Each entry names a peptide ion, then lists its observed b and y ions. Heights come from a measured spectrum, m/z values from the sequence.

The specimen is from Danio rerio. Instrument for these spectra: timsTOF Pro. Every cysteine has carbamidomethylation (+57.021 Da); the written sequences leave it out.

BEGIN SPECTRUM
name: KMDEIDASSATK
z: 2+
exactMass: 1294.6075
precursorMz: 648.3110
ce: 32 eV
# ProductMz	RelativeIntensity	label
679.33	1.000	y7
564.30	0.800	y6
921.45	0.788	y9
319.20	0.635	y3
1036.48	0.624	y10
792.41	0.588	y8
406.23	0.529	y4
1167.52	0.471	y11
375.17	0.447	b3
504.21	0.435	b4
493.26	0.412	y5
732.32	0.400	b6
617.30	0.365	b5
248.16	0.247	y2
1149.51	0.212	b11
1048.46	0.129	b10
803.36	0.118	b7
890.39	0.118	b8
977.42	0.106	b9
END SPECTRUM

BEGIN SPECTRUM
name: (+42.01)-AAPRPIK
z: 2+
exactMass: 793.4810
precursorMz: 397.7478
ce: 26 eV
# ProductMz	RelativeIntensity	label
681.44	1.000	y6
535.30	0.693	b5
438.25	0.629	b4
513.35	0.613	y4
648.38	0.436	b6
357.25	0.419	y3
610.40	0.339	y5
END SPECTRUM

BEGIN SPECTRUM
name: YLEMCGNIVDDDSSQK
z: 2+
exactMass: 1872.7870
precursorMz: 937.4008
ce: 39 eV
# ProductMz	RelativeIntensity	label
449.24	1.000	y4
277.15	0.863	b2
362.20	0.767	y3
754.29	0.671	b6
679.29	0.616	y6
1006.47	0.521	y9
794.32	0.493	y7
564.26	0.479	y5
1120.51	0.411	y10
697.27	0.370	b5
981.42	0.343	b8
406.20	0.274	b3
1080.49	0.137	b9
868.33	0.123	b7
893.38	0.123	y8
END SPECTRUM

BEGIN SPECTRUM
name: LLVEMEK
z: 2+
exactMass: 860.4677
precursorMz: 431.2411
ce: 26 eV
# ProductMz	RelativeIntensity	label
407.20	1.000	y3
536.24	0.974	y4
635.31	0.972	y5
748.39	0.801	y6
276.16	0.399	y2
227.18	0.131	b2
455.29	0.066	b4
END SPECTRUM

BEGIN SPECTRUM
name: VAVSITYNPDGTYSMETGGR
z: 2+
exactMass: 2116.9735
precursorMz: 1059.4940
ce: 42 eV
# ProductMz	RelativeIntensity	label
1060.53	1.000	b10
848.45	0.440	b8
734.41	0.381	b7
390.21	0.310	y4
571.34	0.303	b6
1058.46	0.303	y10
1173.48	0.286	y11
519.25	0.274	y5
900.39	0.250	y8
357.21	0.232	b4
470.30	0.232	b5
650.29	0.220	y6
737.32	0.202	y7
270.18	0.161	b3
1384.58	0.131	y13
1270.54	0.060	y12
945.50	0.054	b9
END SPECTRUM

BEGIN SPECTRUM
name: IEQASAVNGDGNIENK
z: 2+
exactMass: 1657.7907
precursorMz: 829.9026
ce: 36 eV
# ProductMz	RelativeIntensity	label
371.19	1.000	b3
390.20	0.793	y3
243.13	0.729	b2
674.35	0.514	y6
529.26	0.450	b5
261.16	0.414	y2
442.23	0.406	b4
503.28	0.360	y4
1059.51	0.360	y10
846.40	0.279	y8
699.37	0.243	b7
960.44	0.225	y9
600.30	0.216	b6
1130.54	0.207	y11
813.41	0.198	b8
985.46	0.189	b10
870.43	0.153	b9
1288.61	0.117	y13
1217.58	0.099	y12
END SPECTRUM

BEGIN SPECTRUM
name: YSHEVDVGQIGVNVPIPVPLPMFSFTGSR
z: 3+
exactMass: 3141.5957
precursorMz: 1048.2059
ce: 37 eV
# ProductMz	RelativeIntensity	label
887.39	1.000	b8
979.53	0.957	y18++
564.77	0.870	b10++
699.84	0.870	b13++
718.37	0.826	y13++
823.44	0.812	y15++
515.24	0.768	y9++
593.28	0.768	b11++
620.31	0.696	y11++
1157.12	0.696	y22++
444.20	0.681	b8++
1029.48	0.652	y9
854.44	0.609	b16++
930.00	0.594	y17++
952.50	0.594	b18++
797.90	0.551	b15++
749.37	0.522	b14++
388.16	0.464	b3
902.97	0.449	b17++
654.32	0.435	y6
1284.62	0.435	b12
872.98	0.420	y16++
1106.09	0.406	b21++
1398.66	0.406	b13
616.27	0.391	b5
1239.62	0.391	y11
571.79	0.377	y10++
731.30	0.377	b6
1001.03	0.304	b19++
1435.74	0.290	y13
1185.55	0.275	b11
508.23	0.203	b9++
830.37	0.174	b7
1142.57	0.174	y10
420.22	0.159	y4
567.29	0.145	y5
319.17	0.130	y3
1015.45	0.130	b9
END SPECTRUM

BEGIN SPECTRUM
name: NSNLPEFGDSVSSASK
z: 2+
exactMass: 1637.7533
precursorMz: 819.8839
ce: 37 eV
# ProductMz	RelativeIntensity	label
316.13	1.000	b3
429.21	0.521	b4
305.18	0.299	y3
802.37	0.281	b7
202.08	0.275	b2
1210.56	0.275	y12
479.25	0.245	y5
655.30	0.234	b6
526.26	0.204	b5
780.37	0.138	y8
1160.52	0.126	b11
984.46	0.114	y10
1113.51	0.114	y11
665.35	0.108	y7
578.31	0.054	y6
837.39	0.054	y9
END SPECTRUM